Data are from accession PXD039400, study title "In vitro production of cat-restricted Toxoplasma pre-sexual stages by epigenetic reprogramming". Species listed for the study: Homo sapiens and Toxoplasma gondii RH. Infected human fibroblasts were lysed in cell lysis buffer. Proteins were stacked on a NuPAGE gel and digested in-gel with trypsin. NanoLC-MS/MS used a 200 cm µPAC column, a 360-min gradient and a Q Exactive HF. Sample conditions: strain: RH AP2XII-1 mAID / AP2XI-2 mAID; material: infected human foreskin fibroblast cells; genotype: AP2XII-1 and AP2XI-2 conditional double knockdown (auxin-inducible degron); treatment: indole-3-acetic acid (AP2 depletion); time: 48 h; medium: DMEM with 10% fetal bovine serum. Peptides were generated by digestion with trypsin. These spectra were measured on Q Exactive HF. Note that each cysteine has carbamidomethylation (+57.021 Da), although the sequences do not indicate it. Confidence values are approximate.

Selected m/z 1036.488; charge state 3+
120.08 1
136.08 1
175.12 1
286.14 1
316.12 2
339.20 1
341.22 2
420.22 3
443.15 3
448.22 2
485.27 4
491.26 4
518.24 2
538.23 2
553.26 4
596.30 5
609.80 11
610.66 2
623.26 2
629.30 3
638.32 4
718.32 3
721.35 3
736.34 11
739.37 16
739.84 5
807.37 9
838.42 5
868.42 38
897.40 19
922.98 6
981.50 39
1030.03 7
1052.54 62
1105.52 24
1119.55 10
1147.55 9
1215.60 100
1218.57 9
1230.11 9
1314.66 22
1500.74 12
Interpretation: APGGQTSHAPSNIMEEGEVYAIETFASTGR (99%)
Formula: C132H203N37O48S
Monoisotopic mass: 3106.4302 Da
Share of listed intensity explained: 85%
Bonds covered: 16 of 29
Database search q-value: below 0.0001
Taxon: Toxoplasma gondii
Precursor neutral mass: 3106.442 Da
Residues the ladder does not order: A1-H8, P10-N12, M14-E15, G17-E18, S27-G29
Fragment matches: [(120.08, "immonium F"), (136.08, "immonium Y"), (175.12, "y1"), (286.14, "int GEV"), (316.12, "int EEG"), (420.22, "y4"), (491.26, "y5"), (553.26, "b12(2+)"), (609.80, "b13(2+)"), (638.32, "y6"), (718.32, "b8-18"), (721.35, "y7-18"), (736.34, "b8"), (739.37, "y7"), (739.84, "b15(2+)"), (807.37, "b9"), (868.42, "y8"), (897.40, "b18(2+)"), (981.50, "y9"), (1052.54, "y10"), (1105.52, "b12"), (1215.60, "y11"), (1218.57, "b13"), (1314.66, "y12"), (1500.74, "y14")]